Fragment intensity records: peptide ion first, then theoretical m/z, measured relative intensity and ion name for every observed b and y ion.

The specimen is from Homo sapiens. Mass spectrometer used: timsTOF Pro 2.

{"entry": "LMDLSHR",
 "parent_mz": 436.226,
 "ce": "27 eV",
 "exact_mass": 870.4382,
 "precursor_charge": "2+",
 "peaks": [[312.18, 15, "y(2)"], [360.16, 100, "b(3)"], [399.21, 96, "y(3)"], [512.29, 50, "y(4)"], [560.27, 7, "b(5)"], [627.32, 99, "y(5)"], [758.36, 30, "y(6)"]]}

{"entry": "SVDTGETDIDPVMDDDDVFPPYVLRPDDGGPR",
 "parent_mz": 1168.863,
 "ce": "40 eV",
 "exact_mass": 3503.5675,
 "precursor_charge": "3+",
 "peaks": [[386.21, 45, "y(4)"], [403.18, 47, "b(4)"], [460.20, 84, "b(5)"], [501.24, 84, "y(5)"], [589.25, 78, "b(6)"], [690.29, 78, "b(7)"], [719.88, 45, "y(13)++"], [805.32, 49, "b(8)"], [1073.00, 100, "y(19)++"], [1081.57, 24, "y(10)"], [1236.58, 86, "y(22)++"], [1294.09, 96, "y(23)++"], [1551.70, 49, "y(28)++"]]}

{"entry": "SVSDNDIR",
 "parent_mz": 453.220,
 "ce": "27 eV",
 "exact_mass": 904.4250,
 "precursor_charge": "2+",
 "peaks": [[274.14, 14, "b(3)"], [288.20, 44, "y(2)"], [403.23, 14, "y(3)"], [517.27, 16, "y(4)"], [618.24, 12, "b(6)"], [632.30, 13, "y(5)"], [719.33, 100, "y(6)"], [818.40, 9, "y(7)"]]}

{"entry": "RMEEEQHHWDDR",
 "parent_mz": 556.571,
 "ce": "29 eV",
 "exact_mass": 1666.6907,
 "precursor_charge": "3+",
 "peaks": [[290.15, 37, "y(2)"], [364.66, 40, "y(5)++"], [405.17, 30, "y(3)"], [433.19, 79, "y(6)++"], [470.70, 93, "b(7)++"], [539.23, 35, "b(8)++"], [546.23, 33, "b(4)"], [591.25, 100, "y(4)"], [675.28, 47, "b(5)"], [689.78, 56, "b(10)++"], [728.31, 63, "y(5)"], [747.30, 42, "b(11)++"], [803.34, 60, "b(6)"], [865.37, 29, "y(6)"], [940.39, 38, "b(7)"]]}

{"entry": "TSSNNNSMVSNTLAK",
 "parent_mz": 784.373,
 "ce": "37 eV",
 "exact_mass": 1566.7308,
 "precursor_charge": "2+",
 "peaks": [[331.23, 35, "y(3)"], [432.28, 100, "y(4)"], [504.20, 65, "b(5)"], [546.32, 30, "y(5)"], [618.25, 55, "b(6)"], [633.36, 57, "y(6)"], [732.43, 39, "y(7)"], [863.47, 26, "y(8)"], [950.50, 31, "y(9)"], [1064.54, 27, "y(10)"], [1178.58, 47, "y(11)"]]}

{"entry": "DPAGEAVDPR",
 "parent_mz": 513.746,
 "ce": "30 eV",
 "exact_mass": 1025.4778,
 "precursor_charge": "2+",
 "peaks": [[213.09, 22, "b(2)"], [272.17, 100, "y(2)"], [284.12, 32, "b(3)"], [341.15, 40, "b(4)"], [387.20, 19, "y(3)"], [470.19, 23, "b(5)"], [486.27, 9, "y(4)"], [541.23, 29, "b(6)"], [557.30, 35, "y(5)"], [640.29, 25, "b(7)"], [686.35, 23, "y(6)"], [743.37, 39, "y(7)"], [755.32, 31, "b(8)"], [814.41, 40, "y(8)"]]}

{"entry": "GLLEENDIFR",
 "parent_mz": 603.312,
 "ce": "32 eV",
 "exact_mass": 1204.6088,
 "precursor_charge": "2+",
 "peaks": [[284.20, 67, "b(3)"], [322.19, 92, "y(2)"], [413.24, 100, "b(4)"], [435.27, 17, "y(3)"], [542.28, 50, "b(5)"], [550.30, 16, "y(4)"], [664.34, 91, "y(5)"], [793.38, 17, "y(6)"], [922.43, 81, "y(7)"], [1035.51, 17, "y(8)"]]}

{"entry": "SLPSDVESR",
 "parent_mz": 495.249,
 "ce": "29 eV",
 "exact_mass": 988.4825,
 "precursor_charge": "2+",
 "peaks": [[262.15, 35, "y(2)"], [391.19, 17, "y(3)"], [490.26, 50, "y(4)"], [500.24, 8, "b(5)"], [599.30, 8, "b(6)"], [605.29, 34, "y(5)"], [692.32, 100, "y(6)"], [789.37, 94, "y(7)"], [815.38, 9, "b(8)"]]}

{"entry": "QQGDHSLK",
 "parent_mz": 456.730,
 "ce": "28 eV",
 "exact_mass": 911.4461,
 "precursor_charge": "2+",
 "peaks": [[257.12, 48, "b(2)"], [260.20, 9, "y(2)"], [314.15, 20, "b(3)"], [347.23, 100, "y(3)"], [429.17, 23, "b(4)"], [484.29, 17, "y(4)"], [566.23, 11, "b(5)"], [599.31, 17, "y(5)"], [653.26, 21, "b(6)"], [656.34, 71, "y(6)"], [784.39, 11, "y(7)"]]}

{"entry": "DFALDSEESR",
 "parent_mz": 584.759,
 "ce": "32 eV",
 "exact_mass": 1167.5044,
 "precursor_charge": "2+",
 "peaks": [[262.15, 22, "y(2)"], [263.10, 34, "b(2)"], [334.14, 36, "b(3)"], [391.19, 38, "y(3)"], [447.22, 17, "b(4)"], [520.24, 18, "y(4)"], [607.27, 34, "y(5)"], [722.30, 100, "y(6)"], [835.38, 61, "y(7)"], [906.42, 55, "y(8)"]]}

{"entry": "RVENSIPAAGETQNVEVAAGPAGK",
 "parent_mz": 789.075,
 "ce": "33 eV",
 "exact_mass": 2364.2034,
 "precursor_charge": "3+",
 "peaks": [[204.13, 21, "y(2)"], [275.17, 21, "y(3)"], [335.70, 27, "y(8)++"], [350.19, 13, "b(6)++"], [372.22, 21, "y(4)"], [385.22, 5, "b(3)"], [398.72, 54, "b(7)++"], [429.25, 38, "y(5)"], [434.24, 30, "b(8)++"], [449.75, 28, "y(10)++"], [469.76, 42, "b(9)++"], [498.27, 10, "b(10)++"], [499.26, 23, "b(4)"], [500.28, 42, "y(6)"], [506.77, 20, "y(11)++"], [562.79, 11, "b(11)++"], [570.80, 30, "y(12)++"], [571.32, 60, "y(7)"], [586.29, 28, "b(5)"], [613.31, 50, "b(12)++"], [621.33, 25, "y(13)++"], [670.39, 12, "y(8)"], [677.34, 29, "b(13)++"], [685.85, 13, "y(14)++"], [699.38, 100, "b(6)"], [714.36, 13, "y(15)++"], [734.36, 45, "b(14)++"], [749.88, 25, "y(16)++"], [783.90, 52, "b(15)++"], [785.40, 23, "y(17)++"], [796.43, 6, "b(7)"], [799.43, 46, "y(9)"], [833.92, 38, "y(18)++"], [848.42, 25, "b(16)++"], [867.47, 12, "b(8)"], [897.95, 18, "b(17)++"], [898.50, 24, "y(10)"], [933.47, 5, "b(18)++"], [933.98, 25, "y(20)++"], [938.51, 19, "b(9)"], [968.99, 17, "b(19)++"], [995.53, 28, "b(10)"], [997.50, 13, "b(20)++"], [1012.54, 22, "y(11)"], [1081.55, 28, "b(22)++"], [1124.57, 30, "b(11)"], [1140.60, 21, "y(12)"], [1225.62, 5, "b(12)"], [1353.68, 17, "b(13)"], [1427.71, 10, "y(15)"]]}

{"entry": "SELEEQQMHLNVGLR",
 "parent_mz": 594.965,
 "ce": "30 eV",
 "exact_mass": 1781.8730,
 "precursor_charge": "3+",
 "peaks": [[217.08, 36, "b(2)"], [330.17, 25, "b(3)"], [345.22, 17, "y(3)"], [404.74, 22, "y(7)++"], [444.29, 6, "y(4)"], [459.21, 27, "b(4)"], [470.26, 27, "y(8)++"], [534.29, 38, "y(9)++"], [558.34, 25, "y(5)"], [588.25, 22, "b(5)"], [598.32, 20, "y(10)++"], [613.28, 13, "b(10)++"], [662.84, 100, "y(11)++"], [671.42, 32, "y(6)"], [716.31, 19, "b(6)"], [727.36, 70, "y(12)++"], [783.91, 46, "y(13)++"], [808.48, 26, "y(7)"], [844.37, 5, "b(7)"], [848.43, 26, "y(14)++"], [939.52, 33, "y(8)"], [1067.58, 16, "y(9)"], [1195.64, 12, "y(10)"]]}

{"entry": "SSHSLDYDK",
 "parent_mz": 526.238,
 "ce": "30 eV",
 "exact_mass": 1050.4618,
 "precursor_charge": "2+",
 "peaks": [[262.14, 96, "y(2)"], [312.13, 100, "b(3)"], [425.20, 75, "y(3)"], [512.25, 47, "b(5)"], [540.23, 74, "y(4)"], [627.27, 68, "b(6)"], [653.31, 64, "y(5)"], [740.35, 94, "y(6)"], [790.34, 77, "b(7)"]]}

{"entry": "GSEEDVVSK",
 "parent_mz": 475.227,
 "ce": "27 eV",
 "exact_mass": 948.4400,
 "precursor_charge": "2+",
 "peaks": [[234.14, 44, "y(2)"], [432.28, 79, "y(4)"], [547.31, 100, "y(5)"], [676.35, 80, "y(6)"], [805.39, 89, "y(7)"]]}